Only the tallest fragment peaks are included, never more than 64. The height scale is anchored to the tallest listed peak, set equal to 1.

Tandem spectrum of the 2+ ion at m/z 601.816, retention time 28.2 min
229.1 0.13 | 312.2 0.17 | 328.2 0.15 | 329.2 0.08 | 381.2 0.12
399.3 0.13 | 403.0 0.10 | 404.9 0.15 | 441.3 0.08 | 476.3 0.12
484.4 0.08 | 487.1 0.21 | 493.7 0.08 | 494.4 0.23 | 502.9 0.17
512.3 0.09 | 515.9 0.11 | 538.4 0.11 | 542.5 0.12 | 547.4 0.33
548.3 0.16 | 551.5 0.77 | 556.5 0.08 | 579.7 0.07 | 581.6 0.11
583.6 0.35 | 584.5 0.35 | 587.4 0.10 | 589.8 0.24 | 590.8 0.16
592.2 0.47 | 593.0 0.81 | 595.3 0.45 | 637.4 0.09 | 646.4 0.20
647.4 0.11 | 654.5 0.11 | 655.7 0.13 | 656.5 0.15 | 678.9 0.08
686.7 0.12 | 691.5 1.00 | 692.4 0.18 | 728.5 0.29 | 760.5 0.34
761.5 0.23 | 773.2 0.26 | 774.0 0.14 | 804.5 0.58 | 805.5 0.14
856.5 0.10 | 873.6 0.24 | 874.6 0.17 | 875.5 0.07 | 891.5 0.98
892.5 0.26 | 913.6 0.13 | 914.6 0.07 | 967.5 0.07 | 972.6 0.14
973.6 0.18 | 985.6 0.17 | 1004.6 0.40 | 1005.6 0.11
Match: TPLSLSQEEAK, probability 0.99
PTMs: none; Bond coverage: 8 of 10; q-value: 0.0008; Observed mass: 1201.617 Da
Fragment ions:
312.2 → b3
381.2 → b4-H2O
399.3 → b4
403.0 → y7++
476.3 → y4
484.4 → a5
494.4 → b5-H2O
502.9 → y9++
512.3 → b5
551.5 → y10++
593.0 → parent-H2O++
691.5 → y6
692.4 → y6 isotope
804.5 → y7
805.5 → y7 isotope
856.5 → b8
873.6 → y8-H2O
891.5 → y8
892.5 → y8 isotope
967.5 → b9-H2O
985.6 → b9
1004.6 → y9
1005.6 → y9 isotope

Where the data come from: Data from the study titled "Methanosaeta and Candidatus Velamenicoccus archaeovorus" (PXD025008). Digested with trypsin. Acquisition details: instrument LTQ Orbitrap Velos, fragmentation CID. MS2 resolution: low (0.5 m/z tolerance).